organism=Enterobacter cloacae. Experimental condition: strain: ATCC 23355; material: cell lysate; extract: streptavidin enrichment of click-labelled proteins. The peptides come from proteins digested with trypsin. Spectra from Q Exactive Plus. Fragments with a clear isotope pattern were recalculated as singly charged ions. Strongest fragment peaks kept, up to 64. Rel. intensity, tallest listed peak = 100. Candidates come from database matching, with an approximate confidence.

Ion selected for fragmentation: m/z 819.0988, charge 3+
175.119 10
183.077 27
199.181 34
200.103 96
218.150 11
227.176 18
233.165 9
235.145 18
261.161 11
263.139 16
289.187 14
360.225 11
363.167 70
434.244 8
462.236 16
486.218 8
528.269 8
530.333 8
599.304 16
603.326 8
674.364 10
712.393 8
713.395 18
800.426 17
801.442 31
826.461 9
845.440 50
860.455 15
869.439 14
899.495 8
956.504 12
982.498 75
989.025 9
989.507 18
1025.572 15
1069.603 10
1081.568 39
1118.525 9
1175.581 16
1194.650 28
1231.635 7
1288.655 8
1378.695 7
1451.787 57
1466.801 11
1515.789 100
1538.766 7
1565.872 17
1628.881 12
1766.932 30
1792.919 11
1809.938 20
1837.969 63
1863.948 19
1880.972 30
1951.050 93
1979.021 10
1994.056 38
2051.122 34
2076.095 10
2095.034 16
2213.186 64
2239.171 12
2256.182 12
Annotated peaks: b2-NH3 183.08, b2 200.10, y2 218.15, YV-CO internal 235.15, YV internal 263.14, y3 289.19, y4 360.23, b3 363.17, a4 434.24, b4 462.24, y6 530.33, y9 845.44, y10 982.50, y19-NH3++ 989.03, y11 1081.57, y12 1194.65, y14 1466.80, y15 1565.87, y17-NH3 1792.92, y17 1809.94, y18-NH3 1863.95, y18 1880.97, y19 1994.06, y20-NH3 2076.10, y21-NH3 2239.17, y21 2256.18
Call: AQYVLADEVTK[Carbamyl]LVHGEEGLAAAK
Certainty: good, 90%
Theoretical neutral mass: 2454.2755 Da; Cleavages seen: 15 of 22; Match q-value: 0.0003; Organism: Enterobacter cloacae; Measured neutral mass: 2454.275 Da; Stretches of unproven order: A1-Q2, D7-E8, T10-K11, G15-E17, G18-L19, A22-K23